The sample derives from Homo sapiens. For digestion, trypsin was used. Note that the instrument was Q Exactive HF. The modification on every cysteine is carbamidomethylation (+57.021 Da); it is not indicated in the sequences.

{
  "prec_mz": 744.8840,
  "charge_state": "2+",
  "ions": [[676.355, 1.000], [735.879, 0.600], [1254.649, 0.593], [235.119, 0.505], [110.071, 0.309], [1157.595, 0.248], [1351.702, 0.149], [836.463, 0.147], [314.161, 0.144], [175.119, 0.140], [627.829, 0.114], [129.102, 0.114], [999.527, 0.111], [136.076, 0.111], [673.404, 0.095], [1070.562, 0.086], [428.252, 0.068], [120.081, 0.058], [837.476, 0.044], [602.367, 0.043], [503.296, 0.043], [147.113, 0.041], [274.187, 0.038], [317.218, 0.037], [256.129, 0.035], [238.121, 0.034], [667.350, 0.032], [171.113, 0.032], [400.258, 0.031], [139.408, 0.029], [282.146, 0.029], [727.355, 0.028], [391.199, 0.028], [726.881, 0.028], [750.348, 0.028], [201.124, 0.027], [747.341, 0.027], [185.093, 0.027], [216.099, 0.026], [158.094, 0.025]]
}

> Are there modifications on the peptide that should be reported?
No, none to report.

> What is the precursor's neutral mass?
The value is 1487.753 Da, the product of (m/z − 1.00728) and 2.

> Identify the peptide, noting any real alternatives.
HPPSAYYAVSQLR (secure)

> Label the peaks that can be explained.
110.071 is imm. H, 136.076 is imm. Y, 158.094 is y1-NH3, 171.113 is int. AV, 175.119 is y1, 185.093 is int. PS, 216.099 is int. SQ, 235.119 is b2, 238.121 is int. PSA-H2O, 256.129 is int. PSA, 282.146 is int. PPS, 314.161 is b3-H2O, 428.252 is int. VSQL, 503.296 is y4, 602.367 is y5, 627.829 is y11++, 667.350 is y12-H2O++, 673.404 is y6, 676.355 is y12++, 735.879 is prec-H2O++, 836.463 is y7, 999.527 is y8, 1070.562 is y9, 1157.595 is y10, 1254.649 is y11, 1351.702 is y12

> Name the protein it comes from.
Laminin subunit beta-3 (LAMB3, Q13751), residues 233 to 245.

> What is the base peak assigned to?
The peak at m/z 676.355 belongs to y12++, i.e. the last 12 residues (PPSAYYAVSQLR), charge 2+.

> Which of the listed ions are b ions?
b2.

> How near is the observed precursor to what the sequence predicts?
Calculated m/z 744.8833 implies an error of +0.9 ppm.